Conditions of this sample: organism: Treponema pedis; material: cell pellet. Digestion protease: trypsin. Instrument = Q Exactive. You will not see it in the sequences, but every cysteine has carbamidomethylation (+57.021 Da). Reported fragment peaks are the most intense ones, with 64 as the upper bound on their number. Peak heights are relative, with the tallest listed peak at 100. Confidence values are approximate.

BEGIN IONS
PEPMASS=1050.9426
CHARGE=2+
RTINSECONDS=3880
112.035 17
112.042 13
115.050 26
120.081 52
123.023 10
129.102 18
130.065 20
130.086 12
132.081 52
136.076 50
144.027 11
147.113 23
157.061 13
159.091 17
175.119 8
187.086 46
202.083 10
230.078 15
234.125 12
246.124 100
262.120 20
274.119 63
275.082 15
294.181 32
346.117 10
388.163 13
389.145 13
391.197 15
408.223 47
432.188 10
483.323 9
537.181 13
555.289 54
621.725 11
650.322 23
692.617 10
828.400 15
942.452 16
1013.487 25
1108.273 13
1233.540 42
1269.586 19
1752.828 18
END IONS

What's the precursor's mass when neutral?
Multiplying (m/z − 1.00728) by 2 gives a neutral mass of 2099.871 Da.

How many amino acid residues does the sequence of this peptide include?
It contains 17 residues.

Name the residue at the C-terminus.
The residue is lysine (K).

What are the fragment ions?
[(147.11, "y1+ +K"), (294.18, "y2+ +F"), (408.22, "y3+ +N"), (555.29, "y4+ +F"), (828.40, "y6+ +CI"), (942.45, "y7+ +N"), (1013.49, "y8+ +A"), (274.12, "b2+ +SW"), (389.15, "b3+ +D"), (129.10, "y1-H2O+"), (130.09, "y1-NH3+"), (391.20, "y3-NH3+"), (246.12, "a2+"), (202.08, "int(NS)"), (230.08, "int(DN)"), (234.13, "int(FN-CO)"), (262.12, "int(FN)"), (275.08, "int(NC)"), (346.12, "int(ANC)"), (388.16, "int(NCI)"), (120.08, "F immonium"), (136.08, "Y immonium"), (159.09, "W immonium")]

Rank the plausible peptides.
SWDNSDYGYANCIFNFK
Confidence: high
Also possible: n/a

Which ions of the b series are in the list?
b2 and b3.

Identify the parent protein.
Uncharacterized protein (TPE_0432, S5ZY47, Treponema pedis), residues 236 to 252.